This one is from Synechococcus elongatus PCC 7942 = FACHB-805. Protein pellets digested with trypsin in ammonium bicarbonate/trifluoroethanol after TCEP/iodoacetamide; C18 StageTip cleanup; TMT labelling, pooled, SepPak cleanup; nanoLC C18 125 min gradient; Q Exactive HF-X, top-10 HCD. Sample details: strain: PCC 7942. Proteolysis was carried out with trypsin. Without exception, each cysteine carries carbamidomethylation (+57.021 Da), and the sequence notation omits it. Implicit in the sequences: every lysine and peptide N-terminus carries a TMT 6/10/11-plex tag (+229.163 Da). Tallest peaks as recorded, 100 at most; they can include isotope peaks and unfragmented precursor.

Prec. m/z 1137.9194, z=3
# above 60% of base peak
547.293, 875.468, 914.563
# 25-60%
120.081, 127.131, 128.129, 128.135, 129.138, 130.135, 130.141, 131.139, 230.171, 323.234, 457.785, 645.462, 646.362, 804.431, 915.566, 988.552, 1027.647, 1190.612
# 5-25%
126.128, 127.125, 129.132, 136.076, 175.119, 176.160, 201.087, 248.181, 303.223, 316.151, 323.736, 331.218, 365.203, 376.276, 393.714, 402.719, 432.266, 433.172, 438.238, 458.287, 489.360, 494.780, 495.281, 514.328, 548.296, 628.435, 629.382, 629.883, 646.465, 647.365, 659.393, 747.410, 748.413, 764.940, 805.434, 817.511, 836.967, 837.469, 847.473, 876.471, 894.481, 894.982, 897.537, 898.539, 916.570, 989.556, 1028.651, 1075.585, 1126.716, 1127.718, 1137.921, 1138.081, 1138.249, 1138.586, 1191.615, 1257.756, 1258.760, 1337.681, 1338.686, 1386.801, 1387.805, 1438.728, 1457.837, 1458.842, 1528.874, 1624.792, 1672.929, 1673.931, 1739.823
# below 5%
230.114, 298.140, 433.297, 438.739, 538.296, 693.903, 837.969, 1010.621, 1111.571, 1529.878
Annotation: 376.276 y1 +K, 489.360 y2 +I, 645.462 y3 +R, 323.234 y3²⁺, 817.511 y5 +GD, 914.563 y6 +P, 457.785 y6²⁺, 1027.647 y7 +I, 514.328 y7²⁺, 1126.716 y8 +V, 1257.756 y9 +M, 629.382 y9²⁺, 1386.801 y10 +E, 693.903 y10²⁺, 1457.837 y11 +A, 1528.874 y12 +A, 764.940 y12²⁺, 1672.929 y14 +GS, 836.967 y14²⁺, 894.481 y15²⁺ +D, 1111.571 y19²⁺, 331.218 b1 +T, 432.266 b2 +T, 547.293 b3 +D, 646.362 b4 +V, 747.410 b5 +T, 804.431 b6 +G, 875.468 b7 +A, 988.552 b8 +I, 1075.585 b9 +S, 1190.612 b10 +D, 1337.681 b11 +F, 1438.728 b12 +T, 1624.792 b14 +AD, 1739.823 b15 +D, 628.435 y3-NH3, 897.537 y6-NH3, 1010.621 y7-NH3, 303.223 a1, 847.473 a7, 1137.921 prec³⁺, 201.087 internal AE, 230.114 internal TGA, 298.140 internal TDV-H2O, 316.151 internal TDV, 120.081 imm. F, 230.171 whole tag, 126.128 reporter, 127.125 reporter, 127.131 reporter, 128.129 reporter, 128.135 reporter, 129.132 reporter, 129.138 reporter, 130.135 reporter, 130.141 reporter, 131.139 reporter, 323.736 y3²⁺ M+1, 458.287 y6²⁺ M+1, 548.296 b3 M+1, 629.883 y9²⁺ M+1, 646.465 y3 M+1, 647.365 b4 M+1, 748.413 b5 M+1, 805.434 b6 M+1, 837.469 y14²⁺ M+1, 837.969 y14²⁺ M+2, 876.471 b7 M+1, 894.982 y15²⁺ M+1, 898.539 y6-NH3 M+1, 915.566 y6 M+1, 916.570 y6 M+2, 989.556 b8 M+1, 1028.651 y7 M+1, 1127.718 y8 M+1, 1138.249 prec³⁺ M+1, 1138.586 prec³⁺ M+2, 1191.615 b10 M+1, 1258.760 y9 M+1, 1338.686 b11 M+1, 1387.805 y10 M+1, 1458.842 y11 M+1, 1529.878 y12 M+1, 1673.931 y14 M+1
Leading candidate: TTDVTGAISDFTADDGSAAEMVIPGDRIK, probability 99%
PTMs: only the fixed ones | Chemical formula: C140[13C]8H241N35[15N]2O52S | Calculated monoisotopic mass: 3410.7281 Da | Mass error: +2.4 ppm | Explained intensity: 92% | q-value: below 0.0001 | Protein: Elongation factor Tu (tuf, P33171) | Species: Synechococcus elongatus | Neutral mass: 3410.736 Da | Order taken from the database: A13-D14, G16-S17, G25-D26